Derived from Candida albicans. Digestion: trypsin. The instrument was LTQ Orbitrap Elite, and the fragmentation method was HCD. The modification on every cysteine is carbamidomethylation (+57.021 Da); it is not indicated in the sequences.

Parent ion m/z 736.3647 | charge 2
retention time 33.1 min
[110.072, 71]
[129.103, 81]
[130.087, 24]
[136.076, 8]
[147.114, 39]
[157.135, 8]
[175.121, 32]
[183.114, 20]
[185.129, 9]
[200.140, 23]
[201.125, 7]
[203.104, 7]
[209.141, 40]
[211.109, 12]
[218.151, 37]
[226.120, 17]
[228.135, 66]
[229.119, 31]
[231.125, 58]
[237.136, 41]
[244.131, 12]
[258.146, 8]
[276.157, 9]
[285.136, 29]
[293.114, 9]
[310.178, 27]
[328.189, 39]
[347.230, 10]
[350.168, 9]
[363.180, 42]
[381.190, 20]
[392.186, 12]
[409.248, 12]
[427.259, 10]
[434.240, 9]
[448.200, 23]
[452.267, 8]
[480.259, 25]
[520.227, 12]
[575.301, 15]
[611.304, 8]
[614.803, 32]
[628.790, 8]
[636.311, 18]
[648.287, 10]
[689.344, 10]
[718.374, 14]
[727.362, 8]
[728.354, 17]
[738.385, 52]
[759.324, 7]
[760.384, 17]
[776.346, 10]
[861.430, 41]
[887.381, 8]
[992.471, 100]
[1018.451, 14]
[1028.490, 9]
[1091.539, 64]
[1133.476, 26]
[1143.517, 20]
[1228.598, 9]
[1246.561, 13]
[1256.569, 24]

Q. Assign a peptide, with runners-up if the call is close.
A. DKHVMTANPATMR (0.99)

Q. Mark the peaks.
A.
110.072	imm H
175.121	y_1
226.120	b_2-H2O
244.131	b_2
363.180	b_3-H2O
381.190	b_3
452.267	a_4
480.259	b_4
575.301	y_5
611.304	b_5
614.803	y_11^2
689.344	y_6
727.362	precursor-H2O^2
760.384	y_7
861.430	y_8
992.471	y_9
1091.539	y_10
1228.598	y_11

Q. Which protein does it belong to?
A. Large ribosomal subunit protein mL53 (CAALFM_CR05150WA, A0A1D8PSW9), residues 56 to 68.

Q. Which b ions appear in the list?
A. b2, b3, b4 and b5.

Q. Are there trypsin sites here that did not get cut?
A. 1 found, after K2.

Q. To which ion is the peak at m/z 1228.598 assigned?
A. Identity of m/z 1228.598: y_11 - the last 11 residues (HVMTANPATMR), charge 1+.